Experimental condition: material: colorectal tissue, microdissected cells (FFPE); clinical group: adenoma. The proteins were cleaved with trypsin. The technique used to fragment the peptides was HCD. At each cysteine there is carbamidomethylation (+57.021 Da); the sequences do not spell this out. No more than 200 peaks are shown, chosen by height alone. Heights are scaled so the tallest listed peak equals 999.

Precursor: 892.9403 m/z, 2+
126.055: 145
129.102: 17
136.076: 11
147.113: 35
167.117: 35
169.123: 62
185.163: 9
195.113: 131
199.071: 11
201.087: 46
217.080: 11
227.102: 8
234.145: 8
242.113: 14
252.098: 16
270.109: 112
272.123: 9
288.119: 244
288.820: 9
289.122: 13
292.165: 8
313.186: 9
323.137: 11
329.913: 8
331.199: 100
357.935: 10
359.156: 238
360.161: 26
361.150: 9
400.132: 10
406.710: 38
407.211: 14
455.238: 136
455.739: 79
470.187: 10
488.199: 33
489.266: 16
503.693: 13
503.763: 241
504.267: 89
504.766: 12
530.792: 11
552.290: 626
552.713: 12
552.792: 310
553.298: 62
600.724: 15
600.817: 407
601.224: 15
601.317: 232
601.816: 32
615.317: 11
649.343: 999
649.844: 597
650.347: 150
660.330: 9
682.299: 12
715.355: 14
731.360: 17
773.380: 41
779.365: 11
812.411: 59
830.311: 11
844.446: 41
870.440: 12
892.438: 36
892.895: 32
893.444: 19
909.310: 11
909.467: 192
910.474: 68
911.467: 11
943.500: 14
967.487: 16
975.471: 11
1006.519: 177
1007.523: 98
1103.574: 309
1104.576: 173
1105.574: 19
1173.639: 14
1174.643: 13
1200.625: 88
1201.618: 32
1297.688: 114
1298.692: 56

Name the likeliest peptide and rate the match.
[Acetyl]-SSAAEPPPPPPPESAPSK
Probability: 0.99
Next best: n/a

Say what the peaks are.
147.113 (y1 +K); 234.145 (y2 +S); 331.199 (y3 +P); 489.266 (y5 +SA); 715.355 (y7 +PE); 812.411 (y8 +P); 909.467 (y9 +P); 455.238 (y9^2+); 1006.519 (y10 +P); 503.763 (y10^2+); 1103.574 (y11 +P); 552.290 (y11^2+); 1200.625 (y12 +P); 600.817 (y12^2+); 1297.688 (y13 +P); 649.343 (y13^2+); 217.080 (b2 +[Acetyl]-SS); 288.119 (b3 +A); 359.156 (b4 +A); 488.199 (b5 +E); 682.299 (b7 +PP); 779.365 (b8 +P); 129.102 (y1-H2O); 313.186 (y3-H2O); 199.071 (b2-H2O); 270.109 (b3-H2O); 470.187 (b5-H2O); 167.117 (internal PP-CO); 195.113 (internal PP); 201.087 (internal AE); 227.102 (internal EP); 272.123 (internal AAE); 292.165 (internal PPP); 615.317 (internal PPPPPE); 289.122 (b3 isotope); 360.161 (b4 isotope); 455.739 (y9^2+ isotope); 504.267 (y10^2+ isotope); 504.766 (y10^2+ 2nd isotope); 552.792 (y11^2+ isotope); 553.298 (y11^2+ 2nd isotope); 601.317 (y12^2+ isotope); 601.816 (y12^2+ 2nd isotope); 649.844 (y13^2+ isotope); 650.347 (y13^2+ 2nd isotope); 910.474 (y9 isotope); 1007.523 (y10 isotope); 1104.576 (y11 isotope); 1105.574 (y11 2nd isotope); 1298.692 (y13 isotope)

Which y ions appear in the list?
y1, y2, y3, y5, y7, y8, y9, y10, y11, y12 and y13.